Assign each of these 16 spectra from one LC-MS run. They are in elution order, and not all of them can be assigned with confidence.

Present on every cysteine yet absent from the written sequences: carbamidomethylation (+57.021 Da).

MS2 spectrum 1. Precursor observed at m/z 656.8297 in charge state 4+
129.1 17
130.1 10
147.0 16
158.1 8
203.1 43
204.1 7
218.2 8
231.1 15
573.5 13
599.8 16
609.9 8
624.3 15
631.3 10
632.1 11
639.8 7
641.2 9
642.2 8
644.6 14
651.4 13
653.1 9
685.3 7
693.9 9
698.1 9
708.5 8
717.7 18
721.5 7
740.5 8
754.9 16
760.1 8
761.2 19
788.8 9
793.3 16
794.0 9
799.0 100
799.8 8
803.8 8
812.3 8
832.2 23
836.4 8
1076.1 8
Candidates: no confident match

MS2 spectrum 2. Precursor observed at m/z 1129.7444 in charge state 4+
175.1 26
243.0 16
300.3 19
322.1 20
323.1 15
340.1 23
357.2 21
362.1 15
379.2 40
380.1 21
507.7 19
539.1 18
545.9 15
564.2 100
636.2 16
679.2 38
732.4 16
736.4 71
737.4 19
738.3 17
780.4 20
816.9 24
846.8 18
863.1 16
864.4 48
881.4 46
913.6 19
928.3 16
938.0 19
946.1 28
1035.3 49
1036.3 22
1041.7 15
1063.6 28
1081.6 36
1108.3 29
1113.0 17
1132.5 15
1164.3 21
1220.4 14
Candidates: no confident match

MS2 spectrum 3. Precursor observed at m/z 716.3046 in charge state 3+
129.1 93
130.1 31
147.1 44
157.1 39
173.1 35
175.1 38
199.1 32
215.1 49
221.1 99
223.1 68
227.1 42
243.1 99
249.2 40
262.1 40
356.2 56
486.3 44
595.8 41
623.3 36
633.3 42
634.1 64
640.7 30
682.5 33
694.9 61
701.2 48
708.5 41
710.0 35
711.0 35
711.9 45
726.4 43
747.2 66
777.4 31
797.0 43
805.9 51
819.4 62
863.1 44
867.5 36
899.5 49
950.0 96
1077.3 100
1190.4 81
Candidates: no reliable match

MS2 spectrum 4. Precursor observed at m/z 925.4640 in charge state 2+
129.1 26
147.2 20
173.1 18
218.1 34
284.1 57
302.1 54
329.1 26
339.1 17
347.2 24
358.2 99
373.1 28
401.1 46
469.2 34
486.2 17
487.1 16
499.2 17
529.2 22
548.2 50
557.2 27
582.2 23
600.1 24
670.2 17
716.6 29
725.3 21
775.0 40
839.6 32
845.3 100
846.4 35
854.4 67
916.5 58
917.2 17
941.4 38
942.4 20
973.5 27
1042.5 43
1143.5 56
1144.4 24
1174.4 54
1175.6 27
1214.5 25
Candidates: none found

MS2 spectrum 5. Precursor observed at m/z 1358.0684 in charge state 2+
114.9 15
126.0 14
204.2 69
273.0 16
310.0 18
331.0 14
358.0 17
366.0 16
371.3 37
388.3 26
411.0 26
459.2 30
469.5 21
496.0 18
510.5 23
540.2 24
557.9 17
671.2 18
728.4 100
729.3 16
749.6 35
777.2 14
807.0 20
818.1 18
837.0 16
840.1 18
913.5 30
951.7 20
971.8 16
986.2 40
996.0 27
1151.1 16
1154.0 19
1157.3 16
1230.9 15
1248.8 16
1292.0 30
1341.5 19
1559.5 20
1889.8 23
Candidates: no reliable match

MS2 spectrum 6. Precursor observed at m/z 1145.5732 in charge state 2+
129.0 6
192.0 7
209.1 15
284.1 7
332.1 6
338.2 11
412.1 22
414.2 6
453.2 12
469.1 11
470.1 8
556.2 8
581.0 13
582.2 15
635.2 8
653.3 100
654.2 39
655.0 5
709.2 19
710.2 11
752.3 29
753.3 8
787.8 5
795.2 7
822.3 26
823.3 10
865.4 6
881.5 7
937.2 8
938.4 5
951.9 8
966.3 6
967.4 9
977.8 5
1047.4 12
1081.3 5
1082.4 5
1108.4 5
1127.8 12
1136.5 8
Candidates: unknown

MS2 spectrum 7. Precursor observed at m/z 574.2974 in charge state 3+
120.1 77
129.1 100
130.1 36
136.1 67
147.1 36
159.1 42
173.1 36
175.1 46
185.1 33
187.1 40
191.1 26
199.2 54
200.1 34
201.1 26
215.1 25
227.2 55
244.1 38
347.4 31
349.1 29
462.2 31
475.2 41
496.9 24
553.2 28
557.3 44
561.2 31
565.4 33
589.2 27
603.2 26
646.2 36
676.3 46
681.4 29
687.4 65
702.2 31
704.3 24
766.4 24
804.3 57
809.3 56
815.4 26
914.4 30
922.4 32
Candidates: no confident match

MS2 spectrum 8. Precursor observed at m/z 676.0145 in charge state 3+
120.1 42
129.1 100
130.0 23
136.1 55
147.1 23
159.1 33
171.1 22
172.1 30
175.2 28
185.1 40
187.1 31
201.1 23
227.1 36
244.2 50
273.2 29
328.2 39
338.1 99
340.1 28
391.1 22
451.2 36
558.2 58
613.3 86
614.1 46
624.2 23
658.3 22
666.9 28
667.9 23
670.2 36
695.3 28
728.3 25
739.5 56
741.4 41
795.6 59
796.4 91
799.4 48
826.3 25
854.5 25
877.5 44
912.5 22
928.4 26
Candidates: unidentified

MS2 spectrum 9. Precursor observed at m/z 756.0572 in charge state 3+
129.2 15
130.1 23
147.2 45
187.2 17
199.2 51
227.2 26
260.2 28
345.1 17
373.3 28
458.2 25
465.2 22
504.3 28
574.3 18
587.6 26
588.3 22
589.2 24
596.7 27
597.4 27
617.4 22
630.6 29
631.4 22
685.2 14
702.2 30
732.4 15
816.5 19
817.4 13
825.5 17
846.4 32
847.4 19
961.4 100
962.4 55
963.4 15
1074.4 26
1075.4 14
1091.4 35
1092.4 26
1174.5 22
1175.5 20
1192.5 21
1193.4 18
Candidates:
  EDVNLMMSSGQILGIRFLDK: 90%
Peak assignments: 147.2 y1, 961.4 y8, 1074.4 y9, 630.6 y11++, 458.2 b4, 702.2 b6, 1192.5 b11, 596.7 b11++, 129.2 y1-H2O, 685.2 b6-NH3, 1174.5 b11-H2O, 504.3 b9++ or y4-H2O, 962.4 y8 isotope, 1075.4 y9 isotope, 1175.5 b11-H2O isotope, 1193.4 b11 isotope

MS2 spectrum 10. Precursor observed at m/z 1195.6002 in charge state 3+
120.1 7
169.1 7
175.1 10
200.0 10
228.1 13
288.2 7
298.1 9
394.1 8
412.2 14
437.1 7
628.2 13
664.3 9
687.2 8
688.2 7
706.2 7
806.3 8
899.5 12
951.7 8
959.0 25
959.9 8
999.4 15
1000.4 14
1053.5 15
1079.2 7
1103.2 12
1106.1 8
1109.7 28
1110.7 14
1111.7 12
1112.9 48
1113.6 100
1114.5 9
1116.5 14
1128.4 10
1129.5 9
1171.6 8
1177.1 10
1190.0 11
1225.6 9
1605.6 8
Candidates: unknown

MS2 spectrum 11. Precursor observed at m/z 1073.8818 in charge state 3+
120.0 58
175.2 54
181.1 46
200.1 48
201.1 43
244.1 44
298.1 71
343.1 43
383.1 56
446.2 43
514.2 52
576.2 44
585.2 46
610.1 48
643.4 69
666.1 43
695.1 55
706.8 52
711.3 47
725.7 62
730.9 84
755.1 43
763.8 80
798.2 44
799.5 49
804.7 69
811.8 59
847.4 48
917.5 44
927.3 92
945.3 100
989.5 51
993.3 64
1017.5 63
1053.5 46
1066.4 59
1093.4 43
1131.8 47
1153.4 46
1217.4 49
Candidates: unassigned

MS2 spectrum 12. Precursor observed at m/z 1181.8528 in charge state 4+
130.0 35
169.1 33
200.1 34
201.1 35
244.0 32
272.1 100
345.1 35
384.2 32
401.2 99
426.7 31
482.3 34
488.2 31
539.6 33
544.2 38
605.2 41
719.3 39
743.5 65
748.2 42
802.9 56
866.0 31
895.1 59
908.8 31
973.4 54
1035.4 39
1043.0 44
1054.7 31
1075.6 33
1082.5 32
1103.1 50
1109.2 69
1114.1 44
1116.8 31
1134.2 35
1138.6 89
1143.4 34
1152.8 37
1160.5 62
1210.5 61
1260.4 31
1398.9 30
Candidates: no confident match

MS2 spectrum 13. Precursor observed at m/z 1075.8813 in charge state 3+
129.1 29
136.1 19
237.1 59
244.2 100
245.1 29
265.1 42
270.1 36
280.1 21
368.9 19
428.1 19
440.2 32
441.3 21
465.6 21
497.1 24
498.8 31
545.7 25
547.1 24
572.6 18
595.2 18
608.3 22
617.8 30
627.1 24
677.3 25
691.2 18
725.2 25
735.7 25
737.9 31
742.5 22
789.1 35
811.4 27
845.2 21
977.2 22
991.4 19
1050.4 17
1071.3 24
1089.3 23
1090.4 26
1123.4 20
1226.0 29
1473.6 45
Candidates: unidentified

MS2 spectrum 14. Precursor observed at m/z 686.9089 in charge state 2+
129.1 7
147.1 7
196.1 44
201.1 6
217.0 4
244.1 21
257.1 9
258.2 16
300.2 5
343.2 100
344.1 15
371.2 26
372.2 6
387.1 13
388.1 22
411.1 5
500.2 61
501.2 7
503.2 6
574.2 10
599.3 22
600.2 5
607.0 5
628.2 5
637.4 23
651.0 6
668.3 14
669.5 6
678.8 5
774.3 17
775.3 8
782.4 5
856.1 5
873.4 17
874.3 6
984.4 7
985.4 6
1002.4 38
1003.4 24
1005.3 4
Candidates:
  NITRNASNLIKK with an M+1 precursor: 35%
  EIRTKFPNIVR: 20%
Peak assignments for the leading candidate: 147.1 y1, 388.1 y3, 387.1 y7++, 599.3 b5, 984.4 b9, 129.1 y1-H2O, 257.1 y2-H2O, 258.2 y2-NH3, 371.2 y3-NH3, 372.2 y3-NH3 isotope, 600.2 b5 isotope

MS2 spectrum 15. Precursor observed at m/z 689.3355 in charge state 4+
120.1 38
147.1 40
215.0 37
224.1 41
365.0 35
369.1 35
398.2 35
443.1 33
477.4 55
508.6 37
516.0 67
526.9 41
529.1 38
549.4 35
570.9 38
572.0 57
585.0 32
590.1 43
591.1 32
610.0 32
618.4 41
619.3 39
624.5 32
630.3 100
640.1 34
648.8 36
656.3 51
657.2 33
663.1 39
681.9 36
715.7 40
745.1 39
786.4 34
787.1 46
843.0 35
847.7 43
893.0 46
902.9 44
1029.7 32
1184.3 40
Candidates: unassigned

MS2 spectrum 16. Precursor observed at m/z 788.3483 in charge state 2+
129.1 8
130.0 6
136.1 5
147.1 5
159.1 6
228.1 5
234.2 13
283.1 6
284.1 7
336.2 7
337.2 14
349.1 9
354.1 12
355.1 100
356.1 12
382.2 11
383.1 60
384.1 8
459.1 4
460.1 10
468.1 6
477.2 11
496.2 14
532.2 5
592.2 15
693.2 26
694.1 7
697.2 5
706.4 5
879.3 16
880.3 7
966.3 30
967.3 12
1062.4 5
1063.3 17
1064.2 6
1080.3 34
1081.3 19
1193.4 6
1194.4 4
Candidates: none found

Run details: Species in the dataset: Drosophila melanogaster and Homo sapiens. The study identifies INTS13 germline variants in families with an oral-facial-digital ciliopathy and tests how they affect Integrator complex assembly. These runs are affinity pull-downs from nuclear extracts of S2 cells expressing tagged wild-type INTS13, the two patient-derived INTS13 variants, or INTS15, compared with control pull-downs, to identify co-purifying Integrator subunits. Recorded for this sample: strain: S2. Proteins were proteolysed with trypsin. Spectrometer: Orbitrap Fusion. MS2 resolution: low (0.5 m/z tolerance).